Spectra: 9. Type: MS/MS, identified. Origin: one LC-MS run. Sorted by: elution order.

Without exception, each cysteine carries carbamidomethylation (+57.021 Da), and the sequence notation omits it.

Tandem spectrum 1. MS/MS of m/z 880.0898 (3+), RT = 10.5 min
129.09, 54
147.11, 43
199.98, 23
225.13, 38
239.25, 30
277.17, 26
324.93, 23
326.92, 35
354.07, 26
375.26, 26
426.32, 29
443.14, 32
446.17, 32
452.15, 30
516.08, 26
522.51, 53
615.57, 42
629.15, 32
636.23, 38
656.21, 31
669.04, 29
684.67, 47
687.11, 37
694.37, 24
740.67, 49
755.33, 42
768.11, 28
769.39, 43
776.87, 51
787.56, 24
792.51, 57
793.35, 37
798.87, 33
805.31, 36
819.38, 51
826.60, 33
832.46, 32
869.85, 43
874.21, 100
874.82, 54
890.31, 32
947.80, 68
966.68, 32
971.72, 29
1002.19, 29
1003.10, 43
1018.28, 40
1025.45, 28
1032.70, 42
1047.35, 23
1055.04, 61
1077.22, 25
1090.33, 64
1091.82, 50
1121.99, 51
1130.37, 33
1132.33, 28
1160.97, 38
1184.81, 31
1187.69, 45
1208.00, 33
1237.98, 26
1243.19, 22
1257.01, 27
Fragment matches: [(129.09, "y1-H2O"), (147.11, "y1"), (225.13, "b2"), (354.07, "b3"), (375.26, "y3"), (446.17, "y4"), (694.37, "y12 2+"), (755.33, "b13 2+ or b20 3+"), (819.38, "b14 2+"), (874.21, "p-H2O 3+"), (1032.70, "b18 2+"), (1130.37, "y10"), (1132.33, "b20 2+"), (1208.00, "y21 2+"), (1237.98, "b22-H2O 2+ or b22-NH3 2+")]
Suggested sequence: HSESEQQTPVKKEEPAEEEAEVK
Estimated confidence: 90%
Chemical formula: C110H176N30O45 | Theoretical neutral mass: 2637.2406 Da | Share of listed intensity explained: 25% | Order not shown by the fragments: H1-S2, S4-K11, K12-E13, P15-E18, E21-V22

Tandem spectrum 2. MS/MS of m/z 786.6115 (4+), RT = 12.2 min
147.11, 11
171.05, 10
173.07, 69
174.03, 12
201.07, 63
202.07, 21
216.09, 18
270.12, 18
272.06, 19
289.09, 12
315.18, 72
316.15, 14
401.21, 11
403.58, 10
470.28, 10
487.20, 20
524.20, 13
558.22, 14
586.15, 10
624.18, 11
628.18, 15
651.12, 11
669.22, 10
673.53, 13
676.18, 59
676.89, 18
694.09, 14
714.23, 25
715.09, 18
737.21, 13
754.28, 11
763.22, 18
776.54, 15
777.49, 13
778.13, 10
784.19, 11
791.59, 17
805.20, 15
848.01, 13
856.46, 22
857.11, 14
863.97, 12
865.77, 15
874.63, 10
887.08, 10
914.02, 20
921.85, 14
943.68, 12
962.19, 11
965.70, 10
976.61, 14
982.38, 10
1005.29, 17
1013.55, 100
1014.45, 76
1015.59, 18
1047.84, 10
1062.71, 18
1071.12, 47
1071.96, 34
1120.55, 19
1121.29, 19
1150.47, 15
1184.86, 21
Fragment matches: [(147.11, "y1"), (173.07, "a2"), (201.07, "b2"), (272.06, "b3"), (315.18, "y3"), (401.21, "b4"), (470.28, "b5-H2O or y5-NH3"), (487.20, "y5"), (524.20, "y15 3+"), (624.18, "y6"), (676.18, "y20 3+"), (921.85, "y18 2+"), (962.19, "b19 2+"), (982.38, "y9"), (1013.55, "y20 2+"), (1071.12, "y21 2+"), (1120.55, "y22 2+"), (1150.47, "y11"), (1184.86, "y23 2+")]
Suggested sequence: TVAESSNSQVDPSNASPHNAPATEQHGDPAK
Estimated confidence: 99%
Chemical formula: C128H199N41O52 | Theoretical neutral mass: 3142.4188 Da | Share of listed intensity explained: 45% | Order not shown by the fragments: T1-V2, S5-S8, P12-S13, N14-S16, P17-N19, P21-A22, T23-Q25, G27-D28, P29-A30

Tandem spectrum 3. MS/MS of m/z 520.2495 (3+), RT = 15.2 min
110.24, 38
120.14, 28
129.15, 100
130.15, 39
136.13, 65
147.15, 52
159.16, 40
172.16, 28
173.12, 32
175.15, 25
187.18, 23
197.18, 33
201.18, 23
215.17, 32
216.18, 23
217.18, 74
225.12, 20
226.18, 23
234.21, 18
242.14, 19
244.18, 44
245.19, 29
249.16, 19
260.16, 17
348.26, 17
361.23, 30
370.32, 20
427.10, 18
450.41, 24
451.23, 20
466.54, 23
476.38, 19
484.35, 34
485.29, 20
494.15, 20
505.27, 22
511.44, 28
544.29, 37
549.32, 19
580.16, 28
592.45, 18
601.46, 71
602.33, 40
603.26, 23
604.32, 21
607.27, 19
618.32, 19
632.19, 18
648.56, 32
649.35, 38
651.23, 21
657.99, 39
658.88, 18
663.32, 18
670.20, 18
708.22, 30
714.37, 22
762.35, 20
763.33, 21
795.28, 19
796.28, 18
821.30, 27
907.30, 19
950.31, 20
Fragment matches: [(110.24, "imm. H"), (129.15, "y1-H2O"), (147.15, "y1"), (217.18, "a2"), (226.18, "y4 2+"), (234.21, "y2"), (544.29, "y10 2+"), (580.16, "y5"), (651.23, "y6"), (657.99, "y12 2+"), (663.32, "b12 2+"), (708.22, "y7"), (714.37, "y13 2+"), (821.30, "y8"), (950.31, "y9")]
Suggested sequence: MIQVHELGAEGCSK
Estimated confidence: 99%
Chemical formula: C64H107N19O22S2 | Theoretical neutral mass: 1557.7279 Da | Share of listed intensity explained: 30% | Order not shown by the fragments: Q3-V4, G11-C12

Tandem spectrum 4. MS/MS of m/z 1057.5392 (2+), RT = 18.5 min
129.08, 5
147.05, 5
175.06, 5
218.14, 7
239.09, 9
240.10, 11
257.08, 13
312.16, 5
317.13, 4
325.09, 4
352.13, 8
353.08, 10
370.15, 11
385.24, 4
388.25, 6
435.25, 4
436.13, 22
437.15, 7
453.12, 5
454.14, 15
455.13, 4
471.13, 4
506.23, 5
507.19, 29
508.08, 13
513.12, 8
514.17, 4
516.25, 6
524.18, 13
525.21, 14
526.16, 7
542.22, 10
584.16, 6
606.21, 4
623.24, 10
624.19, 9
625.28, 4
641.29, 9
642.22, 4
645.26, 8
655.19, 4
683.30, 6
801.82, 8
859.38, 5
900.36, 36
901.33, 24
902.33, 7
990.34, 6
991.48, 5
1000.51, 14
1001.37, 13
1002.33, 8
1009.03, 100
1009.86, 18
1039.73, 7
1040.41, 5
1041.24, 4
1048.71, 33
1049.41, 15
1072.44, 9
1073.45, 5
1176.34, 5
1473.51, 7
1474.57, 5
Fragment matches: [(129.08, "y1-H2O"), (147.05, "y1"), (218.14, "y2"), (239.09, "b2-H2O"), (240.10, "b2-NH3"), (257.08, "b2"), (317.13, "y3"), (352.13, "b3-H2O"), (353.08, "b3-NH3"), (370.15, "b3"), (388.25, "y4"), (453.12, "b4-H2O"), (454.14, "b4-NH3"), (455.13, "b4-NH3 13C"), (471.13, "b4"), (516.25, "y5"), (524.18, "b5-H2O"), (525.21, "b5-NH3"), (526.16, "b5-NH3 13C"), (542.22, "b5"), (623.24, "b6-H2O"), (641.29, "b6"), (642.22, "b6 13C"), (645.26, "y6"), (900.36, "y9"), (901.33, "y9 13C"), (1048.71, "p-H2O 2+"), (1049.41, "p-NH3 2+"), (1072.44, "y11"), (1073.45, "y11 13C"), (1473.51, "y15"), (1474.57, "y15 13C")]
Suggested sequence: QQLTAVGTNEATPSAEQAVAK
Estimated confidence: 99%
Chemical formula: C88H148N26O34 | Theoretical neutral mass: 2113.0651 Da | Share of listed intensity explained: 49% | Order not shown by the fragments: G7-E10, A11-T12, P13-A15

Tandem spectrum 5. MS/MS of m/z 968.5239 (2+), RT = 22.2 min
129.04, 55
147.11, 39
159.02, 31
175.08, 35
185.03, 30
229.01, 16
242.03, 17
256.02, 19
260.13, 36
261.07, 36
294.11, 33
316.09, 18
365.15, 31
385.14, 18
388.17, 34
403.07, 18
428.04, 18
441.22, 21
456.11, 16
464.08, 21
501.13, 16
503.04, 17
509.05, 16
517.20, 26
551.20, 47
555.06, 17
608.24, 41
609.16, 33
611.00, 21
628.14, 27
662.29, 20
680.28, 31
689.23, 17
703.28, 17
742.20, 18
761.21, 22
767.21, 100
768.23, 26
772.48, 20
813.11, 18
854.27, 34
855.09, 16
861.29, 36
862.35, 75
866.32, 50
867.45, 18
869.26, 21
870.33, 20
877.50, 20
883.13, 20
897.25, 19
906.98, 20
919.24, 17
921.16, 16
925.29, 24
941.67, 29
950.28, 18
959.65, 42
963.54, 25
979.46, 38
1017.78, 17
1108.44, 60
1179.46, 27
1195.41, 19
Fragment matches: [(129.04, "y1-H2O"), (147.11, "y1"), (294.11, "y2"), (365.15, "y3"), (464.08, "y4"), (608.24, "y6"), (772.48, "b8"), (959.65, "p-H2O 2+")]
Suggested sequence: KVTGGSLEESQLVSGVAFK
Estimated confidence: 90%
Chemical formula: C85H142N22O29 | Theoretical neutral mass: 1935.0313 Da | Share of listed intensity explained: 16% | Order not shown by the fragments: K1-E8, E9-V13, S14-G15

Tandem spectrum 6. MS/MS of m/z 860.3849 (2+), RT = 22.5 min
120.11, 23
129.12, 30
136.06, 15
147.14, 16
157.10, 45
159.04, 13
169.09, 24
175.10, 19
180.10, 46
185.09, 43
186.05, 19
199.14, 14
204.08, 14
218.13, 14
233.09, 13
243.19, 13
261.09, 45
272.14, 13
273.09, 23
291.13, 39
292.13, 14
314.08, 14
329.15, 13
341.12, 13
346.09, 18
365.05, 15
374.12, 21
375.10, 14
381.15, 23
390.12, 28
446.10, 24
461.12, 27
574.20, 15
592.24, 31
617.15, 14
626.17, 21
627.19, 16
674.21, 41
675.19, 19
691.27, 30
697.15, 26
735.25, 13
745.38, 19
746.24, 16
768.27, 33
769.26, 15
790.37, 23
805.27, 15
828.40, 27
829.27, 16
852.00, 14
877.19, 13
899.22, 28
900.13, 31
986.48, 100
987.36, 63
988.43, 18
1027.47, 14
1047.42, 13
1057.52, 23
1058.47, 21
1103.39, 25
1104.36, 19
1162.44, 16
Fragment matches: [(120.11, "imm. F"), (136.06, "imm. Y"), (147.14, "y1"), (157.10, "a2"), (185.09, "b2"), (218.13, "y2"), (272.14, "b3"), (329.15, "b4"), (381.15, "y3"), (617.15, "b6"), (626.17, "y5"), (674.21, "b7"), (675.19, "b7 13C"), (697.15, "y6"), (768.27, "y7"), (769.26, "y7 13C"), (899.22, "y8"), (1103.39, "y10"), (1104.36, "y10 13C")]
Suggested sequence: ALSGQCGFMAANMYAK
Estimated confidence: 99%
Chemical formula: C73H114N20O22S3 | Theoretical neutral mass: 1718.7579 Da | Share of listed intensity explained: 30% | Order not shown by the fragments: A1-L2, Q5-C6, N12-M13

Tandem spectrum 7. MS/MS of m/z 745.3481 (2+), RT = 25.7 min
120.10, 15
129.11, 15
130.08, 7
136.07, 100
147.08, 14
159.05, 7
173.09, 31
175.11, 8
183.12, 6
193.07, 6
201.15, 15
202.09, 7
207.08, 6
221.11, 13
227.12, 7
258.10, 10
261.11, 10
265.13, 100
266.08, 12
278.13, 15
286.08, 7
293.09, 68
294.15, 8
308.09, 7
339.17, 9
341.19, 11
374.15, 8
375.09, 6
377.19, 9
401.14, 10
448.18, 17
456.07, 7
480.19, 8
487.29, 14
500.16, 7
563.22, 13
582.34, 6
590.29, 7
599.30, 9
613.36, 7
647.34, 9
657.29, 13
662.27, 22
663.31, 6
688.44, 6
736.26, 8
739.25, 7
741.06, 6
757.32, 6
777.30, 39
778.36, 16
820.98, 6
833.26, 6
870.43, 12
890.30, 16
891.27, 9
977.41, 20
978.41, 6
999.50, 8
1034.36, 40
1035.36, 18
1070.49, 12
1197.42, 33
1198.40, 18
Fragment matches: [(129.11, "y1-H2O"), (147.08, "y1"), (261.11, "y2-NH3"), (265.13, "a2"), (278.13, "y2"), (293.09, "b2"), (377.19, "y3"), (448.18, "y4"), (456.07, "b3"), (480.19, "y9-H2O 2+"), (563.22, "y5"), (590.29, "y11-H2O 2+"), (599.30, "y11 2+"), (662.27, "y6"), (663.31, "y6 13C"), (736.26, "p-H2O 2+"), (777.30, "y7"), (778.36, "y7 13C"), (890.30, "y8"), (891.27, "y8 13C"), (977.41, "y9"), (978.41, "y9 13C"), (1034.36, "y10"), (1035.36, "y10 13C"), (1197.42, "y11"), (1198.40, "y11 13C")]
Suggested sequence: YEYGSIDVDAVMK
Estimated confidence: 99%
Chemical formula: C66H100N14O23S | Theoretical neutral mass: 1488.6806 Da | Share of listed intensity explained: 55% | Order not shown by the fragments: Y1-E2

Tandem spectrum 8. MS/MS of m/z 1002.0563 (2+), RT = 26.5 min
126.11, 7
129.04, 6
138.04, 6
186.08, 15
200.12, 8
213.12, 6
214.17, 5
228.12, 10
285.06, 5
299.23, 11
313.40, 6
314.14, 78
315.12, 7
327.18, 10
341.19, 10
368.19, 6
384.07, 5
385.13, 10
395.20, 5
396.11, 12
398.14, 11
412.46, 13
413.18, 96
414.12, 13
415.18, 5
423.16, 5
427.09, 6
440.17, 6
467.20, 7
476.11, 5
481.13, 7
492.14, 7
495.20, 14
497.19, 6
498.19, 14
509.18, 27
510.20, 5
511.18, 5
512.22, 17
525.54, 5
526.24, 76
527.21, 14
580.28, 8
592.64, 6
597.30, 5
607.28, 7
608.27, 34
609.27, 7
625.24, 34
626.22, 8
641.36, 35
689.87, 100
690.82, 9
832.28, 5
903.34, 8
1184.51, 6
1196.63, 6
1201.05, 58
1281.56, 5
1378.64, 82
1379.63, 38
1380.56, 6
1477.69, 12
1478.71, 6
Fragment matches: [(186.08, "b2"), (314.14, "b3"), (385.13, "a4"), (395.20, "b4-H2O"), (396.11, "b4-NH3"), (413.18, "b4"), (414.12, "b4 13C"), (498.19, "a5"), (509.18, "b5-NH3"), (510.20, "b5-NH3 13C"), (526.24, "b5"), (527.21, "b5 13C"), (597.30, "a6"), (607.28, "b6-H2O"), (608.27, "b6-NH3"), (609.27, "b6-NH3 13C"), (625.24, "b6"), (626.22, "b6 13C"), (641.36, "y13 2+"), (689.87, "y14 2+"), (832.28, "y8"), (903.34, "y9"), (1184.51, "y12"), (1281.56, "y13"), (1378.64, "y14"), (1379.63, "y14 13C"), (1477.69, "y15"), (1478.71, "y15 13C")]
Suggested sequence: NAQVIVPPPAIAGSLAQNSR
Estimated confidence: 99%
Chemical formula: C87H147N27O27 | Theoretical neutral mass: 2002.0960 Da | Share of listed intensity explained: 70% | Order not shown by the fragments: N1-A2, P9-I11, G13-R20

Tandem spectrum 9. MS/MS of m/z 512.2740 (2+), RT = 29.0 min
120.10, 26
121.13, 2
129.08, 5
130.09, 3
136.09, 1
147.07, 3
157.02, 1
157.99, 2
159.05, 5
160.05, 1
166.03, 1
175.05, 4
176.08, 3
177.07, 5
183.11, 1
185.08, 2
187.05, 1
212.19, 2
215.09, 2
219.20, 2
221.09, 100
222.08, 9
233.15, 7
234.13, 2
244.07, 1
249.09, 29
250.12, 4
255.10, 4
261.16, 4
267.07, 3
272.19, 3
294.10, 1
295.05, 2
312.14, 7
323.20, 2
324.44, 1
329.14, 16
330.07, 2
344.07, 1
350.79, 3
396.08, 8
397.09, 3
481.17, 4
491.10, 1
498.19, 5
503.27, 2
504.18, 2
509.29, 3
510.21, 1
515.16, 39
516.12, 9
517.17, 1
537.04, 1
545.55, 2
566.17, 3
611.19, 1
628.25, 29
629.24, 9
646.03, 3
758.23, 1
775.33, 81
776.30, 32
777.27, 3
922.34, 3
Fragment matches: [(120.10, "imm. F"), (157.99, "y1-NH3"), (159.05, "imm. W"), (175.05, "y1"), (221.09, "a2"), (249.09, "b2"), (255.10, "y2-NH3"), (272.19, "y2"), (312.14, "y3-NH3"), (329.14, "y3"), (396.08, "b3"), (397.09, "b3 13C"), (481.17, "a4"), (498.19, "y4-NH3"), (509.29, "b4"), (515.16, "y4"), (516.12, "y4 13C"), (628.25, "y5"), (629.24, "y5 13C"), (775.33, "y6"), (776.30, "y6 13C"), (922.34, "y7")]
Suggested sequence: TFFLWGPR
Estimated confidence: 99%
Chemical formula: C52H70N12O10 | Theoretical neutral mass: 1022.5338 Da | Share of listed intensity explained: 80% | Order not shown by the fragments: none

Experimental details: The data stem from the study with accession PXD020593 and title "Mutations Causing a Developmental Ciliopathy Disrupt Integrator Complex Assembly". The study's record names Drosophila melanogaster and Homo sapiens. Conditions of this sample: strain: S2. The protease here was trypsin. The instrument in this experiment was Orbitrap Fusion. Low-resolution MS/MS; allow 0.5 m/z on fragment masses.